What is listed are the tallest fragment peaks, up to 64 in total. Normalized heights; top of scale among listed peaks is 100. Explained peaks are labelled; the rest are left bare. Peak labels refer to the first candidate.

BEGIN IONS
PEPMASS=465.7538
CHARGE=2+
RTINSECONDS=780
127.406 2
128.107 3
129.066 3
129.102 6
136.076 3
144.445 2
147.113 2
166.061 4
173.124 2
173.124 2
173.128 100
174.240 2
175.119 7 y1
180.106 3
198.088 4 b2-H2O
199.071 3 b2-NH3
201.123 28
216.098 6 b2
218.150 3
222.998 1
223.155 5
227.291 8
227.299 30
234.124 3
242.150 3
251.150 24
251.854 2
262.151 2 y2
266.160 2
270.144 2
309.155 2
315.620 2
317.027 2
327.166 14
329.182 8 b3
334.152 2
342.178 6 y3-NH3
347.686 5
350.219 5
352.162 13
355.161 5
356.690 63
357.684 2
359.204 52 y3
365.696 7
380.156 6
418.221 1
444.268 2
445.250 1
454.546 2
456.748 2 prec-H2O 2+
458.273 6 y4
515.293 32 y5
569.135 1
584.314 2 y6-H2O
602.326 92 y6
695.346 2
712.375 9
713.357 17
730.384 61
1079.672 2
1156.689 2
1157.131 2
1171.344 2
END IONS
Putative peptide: QSISGVPSR
How sure: 99%
PTMs: none; Molecular formula: C38H67N13O14; Calculated mass: 929.4930 Da; Intensity explained: 32%; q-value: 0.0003; Measured neutral mass: 929.493 Da; Peptide ends: one end was not made by the enzyme; Order taken from the database: Q1-S2

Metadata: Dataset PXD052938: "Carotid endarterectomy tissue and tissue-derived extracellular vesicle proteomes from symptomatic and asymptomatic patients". Sample: Homo sapiens. Peptides were generated by digestion with trypsin. Setup: Orbitrap Exploris 480, HCD.